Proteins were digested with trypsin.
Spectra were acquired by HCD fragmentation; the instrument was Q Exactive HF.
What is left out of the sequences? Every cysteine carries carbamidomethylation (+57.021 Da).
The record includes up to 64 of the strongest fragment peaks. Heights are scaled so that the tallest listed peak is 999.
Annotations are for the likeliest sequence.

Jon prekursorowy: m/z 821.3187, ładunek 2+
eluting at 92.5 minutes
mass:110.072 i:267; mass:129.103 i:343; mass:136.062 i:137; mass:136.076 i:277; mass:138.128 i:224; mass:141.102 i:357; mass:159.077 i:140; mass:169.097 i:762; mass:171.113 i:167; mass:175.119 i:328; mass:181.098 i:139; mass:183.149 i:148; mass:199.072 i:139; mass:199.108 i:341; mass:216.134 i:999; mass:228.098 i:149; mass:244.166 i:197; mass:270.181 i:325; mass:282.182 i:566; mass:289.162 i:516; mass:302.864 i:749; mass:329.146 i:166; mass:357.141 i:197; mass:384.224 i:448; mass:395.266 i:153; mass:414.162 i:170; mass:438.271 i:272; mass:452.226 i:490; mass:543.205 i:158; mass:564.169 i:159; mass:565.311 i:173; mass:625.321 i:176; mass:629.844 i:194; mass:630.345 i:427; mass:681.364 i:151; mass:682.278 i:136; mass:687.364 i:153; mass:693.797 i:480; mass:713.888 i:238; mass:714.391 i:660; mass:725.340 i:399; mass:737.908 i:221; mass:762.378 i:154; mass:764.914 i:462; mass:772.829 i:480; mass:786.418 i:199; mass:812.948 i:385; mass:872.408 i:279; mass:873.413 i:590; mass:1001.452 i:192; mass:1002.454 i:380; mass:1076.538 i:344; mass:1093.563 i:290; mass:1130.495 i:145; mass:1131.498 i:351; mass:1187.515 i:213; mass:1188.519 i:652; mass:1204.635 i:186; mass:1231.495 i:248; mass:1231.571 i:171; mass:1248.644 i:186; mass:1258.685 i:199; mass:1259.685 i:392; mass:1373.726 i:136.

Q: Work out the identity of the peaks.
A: y1 +R 175.119, y2 +N 289.162, y3 +Y 452.226, y4 +I 565.311, y5 +C 725.340, y6 +F 872.408, y7 +E 1001.452, y8 +E 1130.495, y9 +G 1187.515, b2 +SA 159.077, b3-H3PO4 228.098, b4-H3PO4 357.141, b5-H3PO4 414.162, b6-H3PO4 543.205, Y immonium 136.076

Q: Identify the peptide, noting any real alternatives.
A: SAS(ph)EGEEFCIYNR
Estimated probability: 0.95
Alternative assignments: S(ph)ASEGEEFCIYNR 0.05
Same sequence; the site is what is uncertain.

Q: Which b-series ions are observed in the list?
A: b2.